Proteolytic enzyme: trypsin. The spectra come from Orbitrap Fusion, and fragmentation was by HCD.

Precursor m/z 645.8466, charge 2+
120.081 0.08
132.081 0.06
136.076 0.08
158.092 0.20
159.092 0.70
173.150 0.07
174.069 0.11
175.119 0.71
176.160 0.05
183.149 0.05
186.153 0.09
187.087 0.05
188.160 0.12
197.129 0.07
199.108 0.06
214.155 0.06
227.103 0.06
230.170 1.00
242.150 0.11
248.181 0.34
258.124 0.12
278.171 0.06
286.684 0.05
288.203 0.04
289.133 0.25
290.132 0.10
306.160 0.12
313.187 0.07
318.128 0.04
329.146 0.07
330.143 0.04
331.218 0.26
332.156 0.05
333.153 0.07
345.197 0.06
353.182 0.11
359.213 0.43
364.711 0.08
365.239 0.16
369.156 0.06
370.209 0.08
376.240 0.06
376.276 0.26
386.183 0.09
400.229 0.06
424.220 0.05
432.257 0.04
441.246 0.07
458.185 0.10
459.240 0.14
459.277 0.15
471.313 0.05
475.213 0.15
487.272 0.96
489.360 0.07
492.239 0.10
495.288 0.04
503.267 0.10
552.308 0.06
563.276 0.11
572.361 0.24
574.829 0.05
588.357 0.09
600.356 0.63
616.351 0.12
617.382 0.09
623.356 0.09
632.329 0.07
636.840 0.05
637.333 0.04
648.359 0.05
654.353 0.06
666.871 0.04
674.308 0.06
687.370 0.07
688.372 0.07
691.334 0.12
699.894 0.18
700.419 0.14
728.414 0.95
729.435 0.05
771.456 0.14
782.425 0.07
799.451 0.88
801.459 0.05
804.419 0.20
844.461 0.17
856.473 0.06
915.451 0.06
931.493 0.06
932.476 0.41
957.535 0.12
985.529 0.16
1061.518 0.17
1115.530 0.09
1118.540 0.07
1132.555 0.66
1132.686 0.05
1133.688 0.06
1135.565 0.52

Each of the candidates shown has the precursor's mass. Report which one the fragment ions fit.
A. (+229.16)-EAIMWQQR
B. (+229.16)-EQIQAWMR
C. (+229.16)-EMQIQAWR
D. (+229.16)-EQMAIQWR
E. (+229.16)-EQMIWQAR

B
Ion types: b and y; matched: 3 for A, 13 for B, 3 for C, 5 for D and 5 for E.

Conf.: 99%
Interpreted peaks: 158.092: y(1)-NH3; 159.092: immonium W; 175.119: y(1); 214.155: internal QI-CO; 230.170: intact tag; 242.150: internal QI; 258.124: internal AW; 289.133: y(2)-NH3; 290.132: internal WM-CO; 306.160: y(2); 313.187: internal IQA; 318.128: internal WM; 331.218: a(1); 359.213: b(1); 370.209: internal QIQ; 386.183: internal QAW; 441.246: internal QIQA; 459.277: a(2); 475.213: y(3)-NH3; 487.272: b(2); 492.239: y(3); 563.276: y(4); 572.361: a(3); 600.356: b(3); 636.840: prec-H2O^2; 637.333: prec-NH3^2; 674.308: y(5)-NH3; 691.334: y(5); 700.419: a(4); 728.414: b(4); 771.456: a(5); 782.425: b(5)-NH3; 799.451: b(5); 804.419: y(6); 915.451: y(7)-NH3; 932.476: y(7); 957.535: a(6); 985.529: b(6)